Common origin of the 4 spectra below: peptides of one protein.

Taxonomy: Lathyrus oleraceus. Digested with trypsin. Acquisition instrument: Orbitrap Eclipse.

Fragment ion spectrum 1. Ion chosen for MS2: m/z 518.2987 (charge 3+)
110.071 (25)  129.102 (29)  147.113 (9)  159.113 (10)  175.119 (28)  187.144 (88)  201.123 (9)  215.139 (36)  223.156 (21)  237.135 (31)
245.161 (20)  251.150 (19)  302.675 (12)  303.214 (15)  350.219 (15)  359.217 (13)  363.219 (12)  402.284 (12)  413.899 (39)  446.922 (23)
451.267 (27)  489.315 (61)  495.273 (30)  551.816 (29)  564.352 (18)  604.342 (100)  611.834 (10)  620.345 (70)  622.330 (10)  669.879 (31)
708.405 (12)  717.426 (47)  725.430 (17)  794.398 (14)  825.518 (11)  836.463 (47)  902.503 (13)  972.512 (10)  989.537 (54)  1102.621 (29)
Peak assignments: 175.119 y_1 +R; 303.214 y_2 +K; 402.284 y_3 +V; 489.315 y_4 +S; 245.161 y_4^2; 604.342 y_5 +D; 302.675 y_5^2; 717.426 y_6 +L; 359.217 y_6^2; 902.503 y_8 +GQ; 989.537 y_9 +S; 495.273 y_9^2; 1102.621 y_10 +I; 551.816 y_10^2; 620.345 y_11^2 +H; 413.899 y_11^3; 669.879 y_12^2 +V; 446.922 y_12^3; 215.139 b_2 +TL; 451.267 b_4 +VH; 564.352 b_5 +I; 708.405 b_7 +SG; 836.463 b_8 +Q; 972.512 y_9-17; 611.834 y_11-17^2; 187.144 a_2; 201.123 int(IS); 223.156 int(HI-28); 237.135 int(VH); 251.150 int(HI); 350.219 int(LVH); 110.071 imm(H)
Possible identities:
1. TLVHISGQLDSVKR	0.99

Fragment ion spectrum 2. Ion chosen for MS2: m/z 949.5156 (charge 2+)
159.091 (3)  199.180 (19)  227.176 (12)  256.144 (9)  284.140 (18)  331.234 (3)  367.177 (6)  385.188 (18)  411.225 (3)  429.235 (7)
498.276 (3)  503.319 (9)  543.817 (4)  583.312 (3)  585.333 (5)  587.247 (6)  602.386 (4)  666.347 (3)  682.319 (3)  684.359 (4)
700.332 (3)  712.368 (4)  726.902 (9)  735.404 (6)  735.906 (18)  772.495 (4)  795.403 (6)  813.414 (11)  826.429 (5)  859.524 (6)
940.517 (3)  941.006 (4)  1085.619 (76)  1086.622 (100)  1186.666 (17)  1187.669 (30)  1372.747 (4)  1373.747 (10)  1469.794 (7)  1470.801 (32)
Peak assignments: 331.234 y_3 +ALK; 503.319 y_5 +TA; 602.386 y_6 +V; 772.495 y_8 +GL; 859.524 y_9 +S; 1085.619 y_11 +PE; 1186.666 y_12 +T; 1372.747 y_13 +W; 1469.794 y_14 +P; 735.404 y_14^2; 227.176 b_2 +LL; 429.235 b_4 +SD; 712.368 b_6 +PW; 813.414 b_7 +T; 411.225 b_4-18; 795.403 b_7-18; 199.180 a_2; 940.517 p-18^2; 941.006 p-17^2; 256.144 int(PW-28); 284.140 int(PW); 367.177 int(PWT-18); 385.188 int(PWT); 583.312 int(PESGLV); 159.091 imm(W); 1086.622 y_11 13C
Possible identities:
1. LLSDPWTPESGLVTAALK	0.99

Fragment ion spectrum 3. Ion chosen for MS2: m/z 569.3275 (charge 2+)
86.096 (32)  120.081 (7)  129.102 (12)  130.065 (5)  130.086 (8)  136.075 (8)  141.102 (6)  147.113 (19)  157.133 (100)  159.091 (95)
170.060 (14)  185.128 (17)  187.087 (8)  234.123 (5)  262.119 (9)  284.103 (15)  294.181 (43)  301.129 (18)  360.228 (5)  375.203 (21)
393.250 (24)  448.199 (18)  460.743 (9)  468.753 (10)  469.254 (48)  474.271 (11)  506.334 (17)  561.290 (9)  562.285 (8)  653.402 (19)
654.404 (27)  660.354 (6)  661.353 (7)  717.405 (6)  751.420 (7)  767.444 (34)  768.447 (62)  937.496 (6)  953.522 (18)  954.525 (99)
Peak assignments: 147.113 y_1 +K; 294.181 y_2 +F; 393.250 y_3 +V; 506.334 y_4 +L; 653.402 y_5 +F; 767.444 y_6 +N; 953.522 y_7 +W; 185.128 b_2 +AL; 129.102 y_1-18; 130.086 y_1-17; 468.753 y_7-17^2; 157.133 a_2; 234.123 int(NF-28); 262.119 int(NF); 301.129 int(WN); 360.228 int(FLV); 375.203 int(NFL); 448.199 int(WNF); 474.271 int(NFLV); 86.096 imm(L/I); 120.081 imm(F); 159.091 imm(W)
Possible identities:
1. ALWNFLVFK	0.99

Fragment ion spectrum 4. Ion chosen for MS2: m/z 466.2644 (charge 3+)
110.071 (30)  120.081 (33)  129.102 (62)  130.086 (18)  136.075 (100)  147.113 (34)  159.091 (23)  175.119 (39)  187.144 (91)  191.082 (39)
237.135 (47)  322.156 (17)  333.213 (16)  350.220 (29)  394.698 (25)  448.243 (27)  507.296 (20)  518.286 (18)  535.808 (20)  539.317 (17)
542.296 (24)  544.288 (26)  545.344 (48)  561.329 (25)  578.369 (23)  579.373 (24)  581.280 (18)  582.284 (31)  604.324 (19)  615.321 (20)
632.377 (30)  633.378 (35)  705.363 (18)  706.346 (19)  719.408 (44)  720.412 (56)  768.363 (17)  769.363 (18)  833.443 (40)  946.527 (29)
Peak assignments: 147.113 y_1 +K; 333.213 y_3 +SV; 448.243 y_4 +D; 561.329 y_5 +L; 833.443 y_8 +SGQ; 946.527 y_9 +I; 542.296 y_10^2 +H; 129.102 y_1-18; 130.086 y_1-17; 633.378 b_6-18; 187.144 a_2; 350.220 int(LVH); 110.071 imm(H)
Possible identities:
1. TLVHISGQLDSVK	0.99
Probably co-isolated: VKVPPGVSSGSILR, 3+, precursor 465.95. Ions: 175.119 y_1; 545.344 y_5; 578.369 b_6; 632.377 y_6; 719.408 y_7

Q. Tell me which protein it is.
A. Long chain acyl-CoA synthetase 9 (KIW84_061175, A0A9D5A3T3, Pisum sativum).

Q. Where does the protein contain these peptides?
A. TLVHISGQLDSVK (190-202), TLVHISGQLDSVKR (190-203), ALWNFLVFK (401-409), LLSDPWTPESGLVTAALK (657-674).

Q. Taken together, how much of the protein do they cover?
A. The sequence coverage is 41 of 694 residues, equal to 6%.